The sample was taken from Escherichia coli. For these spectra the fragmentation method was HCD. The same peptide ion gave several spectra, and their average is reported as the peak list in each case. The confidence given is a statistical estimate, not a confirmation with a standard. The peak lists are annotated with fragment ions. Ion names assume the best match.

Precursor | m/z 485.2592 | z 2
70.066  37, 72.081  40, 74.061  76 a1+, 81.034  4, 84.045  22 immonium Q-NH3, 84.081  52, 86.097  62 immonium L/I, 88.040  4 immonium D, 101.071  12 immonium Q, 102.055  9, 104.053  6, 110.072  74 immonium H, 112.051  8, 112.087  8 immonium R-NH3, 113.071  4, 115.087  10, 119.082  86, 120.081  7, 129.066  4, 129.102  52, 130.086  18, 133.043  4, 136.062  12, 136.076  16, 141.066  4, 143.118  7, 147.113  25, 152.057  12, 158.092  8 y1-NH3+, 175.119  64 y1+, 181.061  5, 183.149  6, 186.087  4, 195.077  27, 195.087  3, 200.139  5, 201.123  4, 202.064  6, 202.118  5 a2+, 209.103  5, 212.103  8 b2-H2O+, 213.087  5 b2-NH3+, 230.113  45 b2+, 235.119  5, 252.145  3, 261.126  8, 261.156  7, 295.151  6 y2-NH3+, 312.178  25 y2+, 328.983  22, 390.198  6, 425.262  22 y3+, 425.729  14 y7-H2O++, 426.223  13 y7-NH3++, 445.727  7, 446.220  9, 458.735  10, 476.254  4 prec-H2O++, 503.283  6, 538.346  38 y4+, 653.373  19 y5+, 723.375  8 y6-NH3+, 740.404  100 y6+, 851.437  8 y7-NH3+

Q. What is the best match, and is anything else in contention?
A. TQSDLLHR
Posterior probability: 99%

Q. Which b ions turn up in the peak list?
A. b2.

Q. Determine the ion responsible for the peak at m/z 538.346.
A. The ion observed at m/z 538.346 is y4+. It represents the last 4 residues (LLHR), charge 1+.